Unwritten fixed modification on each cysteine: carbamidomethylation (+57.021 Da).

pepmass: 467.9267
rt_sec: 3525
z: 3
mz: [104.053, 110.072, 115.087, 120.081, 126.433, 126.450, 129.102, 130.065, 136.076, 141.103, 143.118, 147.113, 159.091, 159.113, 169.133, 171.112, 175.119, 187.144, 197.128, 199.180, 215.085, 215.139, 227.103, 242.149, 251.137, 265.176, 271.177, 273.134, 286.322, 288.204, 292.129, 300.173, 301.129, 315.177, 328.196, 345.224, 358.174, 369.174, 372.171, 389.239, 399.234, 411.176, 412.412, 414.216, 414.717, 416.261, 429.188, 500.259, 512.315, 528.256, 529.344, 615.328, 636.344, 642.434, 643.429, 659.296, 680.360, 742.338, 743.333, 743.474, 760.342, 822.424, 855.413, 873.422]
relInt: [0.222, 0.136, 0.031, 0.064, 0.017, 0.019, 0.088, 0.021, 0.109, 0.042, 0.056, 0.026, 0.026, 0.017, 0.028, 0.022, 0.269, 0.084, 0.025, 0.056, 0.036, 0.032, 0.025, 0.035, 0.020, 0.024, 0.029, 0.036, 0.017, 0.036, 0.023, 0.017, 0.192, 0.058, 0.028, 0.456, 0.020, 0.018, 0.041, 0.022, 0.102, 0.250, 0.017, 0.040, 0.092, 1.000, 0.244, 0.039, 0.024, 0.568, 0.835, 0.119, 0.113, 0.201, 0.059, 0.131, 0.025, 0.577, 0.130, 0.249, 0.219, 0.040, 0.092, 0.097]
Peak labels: Imm-M (104.053); Imm-H (110.072); Imm-Y (136.076); int. GI-CO (143.118); int. GI (171.112); y1 (175.119); int. TL-CO (187.144); int. TL-H2O (197.128); int. TL (215.139); int. IAG (242.149); y5²⁺ (265.176); y2-NH3 (271.177); a2 (273.134); y2 (288.204); int. YQ (292.129); b2 (301.129); y3-NH3 (328.196); y3 (345.224); y4-NH3 (399.234); b3-H2O (411.176); y4 (416.261); b3 (429.188); a4 (500.259); y5-NH3 (512.315); b4 (528.256); y5 (529.344); y6 (642.434); b5 (659.296); b6-H2O (742.338); y7 (743.474); b6 (760.342); b7-H2O (855.413); b7 (873.422)
Leading candidate: HYQVMTLIAGIR (confidence 99%)
Modifications: none
Molecular formula: C63H104N18O16S
Error: -1.1 ppm
Backbone bonds with an ion: 10 of 11
From protein: Probable endonuclease LCL3 (SMACR_05033, A0A8S9A2R0)
Species: Sordaria macrospora
Measured neutral mass: 1400.758 Da
Order taken from the database: H1-Y2

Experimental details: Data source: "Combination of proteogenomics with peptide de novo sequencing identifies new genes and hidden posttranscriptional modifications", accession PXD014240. Sample from Sordaria macrospora. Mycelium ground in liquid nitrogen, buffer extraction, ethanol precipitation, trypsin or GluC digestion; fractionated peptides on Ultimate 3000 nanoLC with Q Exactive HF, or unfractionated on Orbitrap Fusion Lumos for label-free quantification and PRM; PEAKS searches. The sample: strain: R19027 (wild type); genotype: wild type; genome: PRJNA391581; material: mycelium; time: 7 days; medium: BMM liquid medium; method: trypsin digestion, pH 8. The digesting enzyme was trypsin.